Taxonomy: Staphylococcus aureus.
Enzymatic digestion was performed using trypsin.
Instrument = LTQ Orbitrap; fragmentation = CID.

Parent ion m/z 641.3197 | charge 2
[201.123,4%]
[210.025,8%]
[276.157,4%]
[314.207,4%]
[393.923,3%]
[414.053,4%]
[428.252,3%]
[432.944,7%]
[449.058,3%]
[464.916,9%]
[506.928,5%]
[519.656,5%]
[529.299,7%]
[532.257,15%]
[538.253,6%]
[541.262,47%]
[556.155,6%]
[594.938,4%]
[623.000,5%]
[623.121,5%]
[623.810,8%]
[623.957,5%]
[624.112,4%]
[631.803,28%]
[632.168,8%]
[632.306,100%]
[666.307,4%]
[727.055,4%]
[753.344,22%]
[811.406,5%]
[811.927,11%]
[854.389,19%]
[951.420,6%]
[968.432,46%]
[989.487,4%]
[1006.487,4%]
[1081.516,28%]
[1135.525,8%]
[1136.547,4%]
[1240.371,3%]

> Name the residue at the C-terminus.
That is lysine (K).

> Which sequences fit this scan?
  SIINTSQDFEK [99%]

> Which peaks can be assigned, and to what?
{"b2": 201.123, "y2": 276.157, "b3": 314.207, "b4": 428.252, "b5": 529.299, "y9-H2O^2": 532.257, "y4": 538.253, "y9^2": 541.262, "precursor-H2O^2": 632.306, "y5": 666.307, "y6": 753.344, "y7": 854.389, "y8-NH3": 951.420, "y8": 968.432, "b9": 1006.487, "y9": 1081.516, "b10": 1135.525}

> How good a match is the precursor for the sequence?
Compared with the calculated m/z (641.3197), the error amounts to 0.0 ppm.

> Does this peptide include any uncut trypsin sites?
Zero.

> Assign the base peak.
At m/z 632.306: precursor-H2O^2, corresponding to the whole peptide after loss of water.